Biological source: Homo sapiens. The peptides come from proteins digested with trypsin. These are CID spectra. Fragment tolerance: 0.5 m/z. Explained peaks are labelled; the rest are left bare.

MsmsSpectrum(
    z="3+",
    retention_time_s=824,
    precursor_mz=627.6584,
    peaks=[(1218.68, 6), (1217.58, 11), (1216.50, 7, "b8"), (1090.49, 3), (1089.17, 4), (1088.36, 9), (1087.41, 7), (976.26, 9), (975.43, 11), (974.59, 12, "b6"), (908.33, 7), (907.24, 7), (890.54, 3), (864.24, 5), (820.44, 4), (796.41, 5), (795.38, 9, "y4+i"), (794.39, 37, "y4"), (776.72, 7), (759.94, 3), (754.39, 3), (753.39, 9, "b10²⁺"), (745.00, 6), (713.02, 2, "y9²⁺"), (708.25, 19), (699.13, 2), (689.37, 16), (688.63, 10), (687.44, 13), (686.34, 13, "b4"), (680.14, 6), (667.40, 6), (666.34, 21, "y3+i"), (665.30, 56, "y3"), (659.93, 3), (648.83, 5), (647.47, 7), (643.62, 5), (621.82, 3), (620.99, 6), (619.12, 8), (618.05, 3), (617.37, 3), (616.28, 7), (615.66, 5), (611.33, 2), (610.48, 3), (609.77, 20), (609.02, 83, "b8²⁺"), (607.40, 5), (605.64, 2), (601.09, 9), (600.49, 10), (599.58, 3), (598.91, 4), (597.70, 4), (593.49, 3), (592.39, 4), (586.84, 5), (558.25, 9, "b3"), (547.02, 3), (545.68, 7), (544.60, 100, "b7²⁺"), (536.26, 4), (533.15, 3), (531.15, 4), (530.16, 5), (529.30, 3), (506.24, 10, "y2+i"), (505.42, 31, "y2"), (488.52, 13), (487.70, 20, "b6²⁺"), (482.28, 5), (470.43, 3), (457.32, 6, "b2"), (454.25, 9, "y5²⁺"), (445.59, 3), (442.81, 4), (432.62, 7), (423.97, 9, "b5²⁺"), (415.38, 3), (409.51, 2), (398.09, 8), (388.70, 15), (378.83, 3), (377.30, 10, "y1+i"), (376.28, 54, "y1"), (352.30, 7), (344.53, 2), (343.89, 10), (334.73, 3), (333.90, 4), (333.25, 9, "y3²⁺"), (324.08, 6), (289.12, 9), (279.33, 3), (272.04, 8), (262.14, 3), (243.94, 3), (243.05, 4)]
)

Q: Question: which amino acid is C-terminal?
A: It is lysine (K).

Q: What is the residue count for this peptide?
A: Its length is 11 residues.

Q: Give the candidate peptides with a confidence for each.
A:
1. (+229.16)-NLTQC(+57.02)QLEC(+57.02)EK(+229.16), 0.99

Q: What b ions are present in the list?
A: b2, b3, b4, b5, b6, b7, b8 and b10.

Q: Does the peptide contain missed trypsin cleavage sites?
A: No, none.

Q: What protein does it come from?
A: Progesterone-induced-blocking factor 1 (PIBF1, Q8WXW3), residues 480 to 490.